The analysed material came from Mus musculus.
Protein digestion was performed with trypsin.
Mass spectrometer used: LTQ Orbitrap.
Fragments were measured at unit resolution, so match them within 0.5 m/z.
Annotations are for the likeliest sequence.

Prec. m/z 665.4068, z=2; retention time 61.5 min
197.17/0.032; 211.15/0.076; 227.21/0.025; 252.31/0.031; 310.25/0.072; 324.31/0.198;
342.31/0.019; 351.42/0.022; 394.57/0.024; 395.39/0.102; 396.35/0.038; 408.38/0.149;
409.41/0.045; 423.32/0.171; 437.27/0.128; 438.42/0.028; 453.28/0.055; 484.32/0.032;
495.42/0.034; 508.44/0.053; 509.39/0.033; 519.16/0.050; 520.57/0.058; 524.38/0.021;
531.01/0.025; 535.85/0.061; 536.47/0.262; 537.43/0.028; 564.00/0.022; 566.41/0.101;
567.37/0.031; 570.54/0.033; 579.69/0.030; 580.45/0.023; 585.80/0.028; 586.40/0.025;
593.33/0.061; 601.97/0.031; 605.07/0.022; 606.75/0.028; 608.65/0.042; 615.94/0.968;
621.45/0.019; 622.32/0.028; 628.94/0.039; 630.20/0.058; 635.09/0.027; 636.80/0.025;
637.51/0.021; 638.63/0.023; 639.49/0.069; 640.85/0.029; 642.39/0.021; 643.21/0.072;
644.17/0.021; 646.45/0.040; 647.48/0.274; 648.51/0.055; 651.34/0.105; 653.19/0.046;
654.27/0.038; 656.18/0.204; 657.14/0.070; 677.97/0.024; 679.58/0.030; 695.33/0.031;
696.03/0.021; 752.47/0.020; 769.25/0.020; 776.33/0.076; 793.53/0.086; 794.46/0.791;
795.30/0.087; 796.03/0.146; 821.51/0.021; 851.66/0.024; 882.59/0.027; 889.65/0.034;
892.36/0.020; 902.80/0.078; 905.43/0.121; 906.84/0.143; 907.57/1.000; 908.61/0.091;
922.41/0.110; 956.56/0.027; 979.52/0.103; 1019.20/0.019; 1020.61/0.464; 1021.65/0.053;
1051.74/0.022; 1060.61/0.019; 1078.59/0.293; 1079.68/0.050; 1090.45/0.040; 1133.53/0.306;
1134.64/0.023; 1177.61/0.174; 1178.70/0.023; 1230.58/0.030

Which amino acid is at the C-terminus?
Lysine, written K.

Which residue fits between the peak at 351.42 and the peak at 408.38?
The gap is 56.96, which matches glycine (G), residue mass 57.02.

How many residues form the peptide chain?
Peptide length = 12 residues.

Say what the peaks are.
y2 +VK(+6) at 252.31, y3 +V at 351.42, y4 +G at 408.38, y7 +EEQ at 794.46, y8 +L at 907.57, y9 +L at 1020.61, y10 +L at 1133.53, y11^2 +P at 615.94, b2 +VP at 197.17, b3 +L at 310.25, b4 +L at 423.32, b8 at 922.41, b9 +G at 979.52, b10 +V at 1078.59, b11 +V at 1177.61, y6-18^2 at 324.31, b8-17 at 905.43, b10-18 at 1060.61, a4 at 395.39, a5 at 508.44, b5 or y5 at 536.47, b6-18 or y6-18 at 647.48, precursor-18^2 at 656.18, y4 13C at 409.41, y7 13C at 795.30, y8 13C at 908.61, y9 13C at 1021.65, b10 13C at 1079.68, y10 13C at 1134.64, b11 13C at 1178.70

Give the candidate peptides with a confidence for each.
VPLLLEEQGVVK(+6)
Reliability: secure, 99%
Also possible: nothing close

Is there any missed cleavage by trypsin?
There are none.

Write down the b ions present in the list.
b2, b3, b4, b8, b9, b10 and b11.

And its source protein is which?
CTP synthase 2 (Ctps2, P70303), residues 253 to 264.

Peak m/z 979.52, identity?
The signal at m/z 979.52 corresponds to b9, namely the first 9 residues (VPLLLEEQG), charge 1+.